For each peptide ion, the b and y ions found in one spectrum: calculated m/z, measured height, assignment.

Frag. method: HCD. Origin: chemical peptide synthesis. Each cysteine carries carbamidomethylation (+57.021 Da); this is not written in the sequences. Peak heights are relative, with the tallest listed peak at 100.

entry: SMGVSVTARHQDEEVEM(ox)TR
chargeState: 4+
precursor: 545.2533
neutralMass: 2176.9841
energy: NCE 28
data:
  175.12: 4  # y1
  219.08: 13  # b2
  276.10: 4  # b3
  276.17: 1  # y2
  423.20: 5  # y3
  552.24: 12  # y4
  601.95: 28  # y15+++
  634.97: 7  # y16+++
  635.30: 8  # b12++
  645.27: 2  # y10++
  651.31: 7  # y5
  653.98: 100  # y17+++
  662.32: 5  # b7
  697.66: 11  # y18+++
  723.33: 4  # y11++
  758.84: 6  # y12++
  764.35: 6  # b14++
  780.36: 4  # y6
  809.37: 33  # y13++
  858.90: 8  # y14++
  902.42: 35  # y15++
  909.40: 3  # y7
  1024.43: 2  # y8

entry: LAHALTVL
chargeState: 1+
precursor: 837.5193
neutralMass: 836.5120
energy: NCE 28
data:
  322.19: 70  # b3
  393.22: 100  # b4
  506.31: 84  # b5
  607.36: 61  # b6
  653.40: 27  # y6
  706.42: 53  # b7
  724.44: 3  # y7

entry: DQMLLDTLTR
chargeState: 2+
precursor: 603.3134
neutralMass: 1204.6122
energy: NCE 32
data:
  175.12: 12  # y1
  244.09: 100  # b2
  276.17: 5  # y2
  375.13: 32  # b3
  389.25: 4  # y3
  488.22: 6  # b4
  490.30: 27  # y4
  605.33: 37  # y5
  718.41: 71  # y6
  831.49: 52  # y7
  962.53: 57  # y8

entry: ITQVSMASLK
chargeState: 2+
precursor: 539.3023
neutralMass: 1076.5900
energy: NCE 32
data:
  147.11: 17  # y1
  215.14: 32  # b2
  260.20: 12  # y2
  318.67: 6  # y6++
  343.20: 10  # b3
  347.23: 17  # y3
  418.27: 22  # y4
  432.24: 5  # y8++
  442.27: 2  # b4
  482.76: 8  # y9++
  549.31: 16  # y5
  636.34: 96  # y6
  735.41: 100  # y7
  863.47: 77  # y8
  964.51: 56  # y9

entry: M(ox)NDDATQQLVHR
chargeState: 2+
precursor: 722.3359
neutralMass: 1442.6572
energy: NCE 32
data:
  175.12: 53  # y1
  262.09: 37  # b2
  312.18: 100  # y2
  377.11: 19  # b3
  411.25: 64  # y3
  441.25: 7  # y7++
  476.77: 5  # y8++
  492.14: 26  # b4
  524.33: 39  # y4
  534.28: 7  # y9++
  563.18: 11  # b5
  591.80: 9  # y10++
  648.82: 10  # y11++
  652.39: 51  # y5
  664.22: 4  # b6
  780.45: 50  # y6
  792.28: 3  # b7
  881.50: 68  # y7
  920.34: 5  # b8
  952.53: 50  # y8
  1033.43: 5  # b9
  1067.56: 47  # y9
  1132.49: 4  # b10
  1182.59: 39  # y10
  1269.55: 4  # b11
  1296.63: 12  # y11

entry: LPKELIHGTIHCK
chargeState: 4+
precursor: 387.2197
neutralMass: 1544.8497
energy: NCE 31
data:
  147.11: 36  # y1
  211.14: 9  # b2
  222.60: 12  # y3++
  279.15: 6  # y4++
  284.81: 20  # y7+++
  307.14: 100  # y2
  339.24: 5  # b3
  358.18: 23  # y6++
  426.71: 93  # y7++
  444.20: 90  # y3
  445.91: 22  # y11+++
  468.28: 27  # b4
  478.26: 88  # y12+++
  483.25: 43  # y8++
  495.29: 11  # b9++
  539.79: 11  # y9++
  557.29: 14  # y4
  581.37: 21  # b5
  604.32: 57  # y10++
  658.33: 12  # y5
  668.36: 63  # y11++
  715.36: 80  # y6
  852.41: 37  # y7
  965.50: 8  # y8
  989.58: 8  # b9
  1078.58: 4  # y9

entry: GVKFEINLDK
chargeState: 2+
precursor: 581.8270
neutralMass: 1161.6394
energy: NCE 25
data:
  147.11: 10  # y1
  157.10: 5  # b2
  262.14: 10  # y2
  285.19: 6  # b3
  375.22: 4  # y3
  394.72: 1  # b7++
  432.26: 10  # b4
  489.27: 8  # y4
  503.78: 100  # y8++
  508.77: 1  # b9++
  553.32: 4  # y9++
  561.30: 7  # b5
  602.35: 11  # y5
  674.39: 5  # b6
  731.39: 23  # y6
  788.43: 2  # b7
  878.46: 67  # y7
  901.51: 4  # b8
  1006.56: 16  # y8
  1016.54: 9  # b9

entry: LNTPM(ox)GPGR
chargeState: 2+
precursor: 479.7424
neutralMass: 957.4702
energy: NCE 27
data:
  175.12: 1  # y1
  228.13: 57  # b2
  232.14: 1  # y2
  267.13: 1  # y5++
  315.66: 53  # y6++
  329.18: 29  # b3
  366.18: 39  # y7++
  386.21: 19  # y4
  423.20: 3  # y8++
  533.25: 9  # y5
  573.27: 1  # b5
  630.29: 100  # b6
  630.30: 100  # y6
  731.35: 42  # y7
  845.39: 12  # y8

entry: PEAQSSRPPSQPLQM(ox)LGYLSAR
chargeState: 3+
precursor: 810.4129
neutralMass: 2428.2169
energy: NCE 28
data:
  175.12: 12  # y1
  227.10: 70  # b2
  298.14: 31  # b3
  333.19: 7  # y3
  426.20: 20  # b4
  446.27: 6  # y4
  513.23: 6  # b5
  519.25: 5  # b10++
  527.77: 4  # y9++
  583.28: 37  # b11++
  609.34: 6  # y5
  631.81: 14  # b12++
  632.84: 51  # y11++
  666.36: 36  # y6
  688.35: 19  # b13++
  696.87: 10  # y12++
  752.38: 15  # b14++
  756.36: 26  # b7
  779.44: 20  # y7
  825.90: 9  # b15++
  837.44: 36  # y15++
  882.44: 7  # b16++
  926.48: 16  # y8
  959.00: 19  # y17++
  1002.52: 48  # y18++
  1054.54: 24  # y9
  1066.55: 33  # y19++
  1102.07: 100  # y20++
  1165.56: 33  # b11
  1166.59: 52  # y21++
  1167.62: 22  # y10
  1264.67: 20  # y11
  1375.70: 8  # b13

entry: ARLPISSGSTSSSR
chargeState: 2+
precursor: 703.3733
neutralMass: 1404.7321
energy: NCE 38
data:
  175.12: 100  # y1
  228.15: 52  # b2
  262.15: 10  # y2
  341.23: 11  # b3
  533.26: 11  # y11++
  551.37: 13  # b5
  768.35: 19  # y8
  855.38: 61  # y9
  869.48: 11  # b9
  968.46: 19  # y10
  970.53: 11  # b10
  1065.52: 85  # y11
  1178.60: 33  # y12

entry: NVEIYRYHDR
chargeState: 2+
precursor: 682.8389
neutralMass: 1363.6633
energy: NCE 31
data:
  175.12: 100  # y1
  214.12: 22  # b2
  290.15: 4  # y2
  343.16: 20  # b3
  511.76: 29  # y7++
  590.27: 6  # y4
  625.82: 6  # y9++
  775.41: 6  # b6
  938.47: 5  # b7
  1190.56: 75  # b9

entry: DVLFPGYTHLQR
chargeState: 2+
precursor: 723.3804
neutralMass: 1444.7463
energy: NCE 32
data:
  175.12: 8  # y1
  215.10: 53  # b2
  303.18: 3  # y2
  328.19: 38  # b3
  409.22: 2  # y6++
  416.26: 3  # y3
  437.73: 3  # y7++
  475.26: 2  # b4
  486.26: 46  # y8++
  553.32: 5  # y4
  559.79: 11  # y9++
  572.31: 1  # b5
  616.33: 1  # y10++
  654.37: 7  # y5
  817.43: 5  # y6
  874.45: 12  # y7
  971.51: 100  # y8
  1118.57: 13  # y9
  1231.66: 3  # y10